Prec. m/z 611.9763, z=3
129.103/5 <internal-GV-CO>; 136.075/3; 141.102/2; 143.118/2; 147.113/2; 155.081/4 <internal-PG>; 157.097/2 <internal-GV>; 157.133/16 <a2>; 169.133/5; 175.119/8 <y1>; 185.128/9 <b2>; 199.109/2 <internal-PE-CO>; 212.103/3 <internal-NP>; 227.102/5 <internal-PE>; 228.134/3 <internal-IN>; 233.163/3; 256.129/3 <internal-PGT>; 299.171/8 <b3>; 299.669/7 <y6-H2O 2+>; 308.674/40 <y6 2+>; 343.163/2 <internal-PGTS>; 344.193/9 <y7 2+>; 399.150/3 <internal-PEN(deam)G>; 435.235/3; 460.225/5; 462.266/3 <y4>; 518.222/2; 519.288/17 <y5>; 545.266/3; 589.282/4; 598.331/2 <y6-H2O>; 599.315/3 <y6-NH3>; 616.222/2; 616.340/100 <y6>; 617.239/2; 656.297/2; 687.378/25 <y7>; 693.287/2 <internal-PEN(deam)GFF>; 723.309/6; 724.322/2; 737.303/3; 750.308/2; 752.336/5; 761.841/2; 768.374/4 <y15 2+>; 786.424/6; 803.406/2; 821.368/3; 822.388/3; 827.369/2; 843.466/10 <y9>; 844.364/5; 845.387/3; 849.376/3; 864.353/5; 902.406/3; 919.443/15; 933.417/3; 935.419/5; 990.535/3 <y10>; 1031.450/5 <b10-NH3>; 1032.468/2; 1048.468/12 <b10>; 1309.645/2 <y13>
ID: AINPEN(deam)GFFGVAPGTSVR (95%)
Mods: deamidation on N6
Molecular formula: C82H124N22O26
Calculated mass: 1832.9057 Da
Explained intensity: 72%
Backbone bonds with an ion: 11 of 17
Stretches of unproven order: A1-I2, P4-E5, N6-F8, T15-V17

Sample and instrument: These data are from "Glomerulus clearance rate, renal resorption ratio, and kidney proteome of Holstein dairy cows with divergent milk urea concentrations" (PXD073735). Sample source (organism): Bos taurus. The sample: strain: German Holstein; material: kidney cortex and medulla; medium: total mixed ration, 15% crude protein. Digestion: trypsin. The peptides were measured on Q Exactive HF.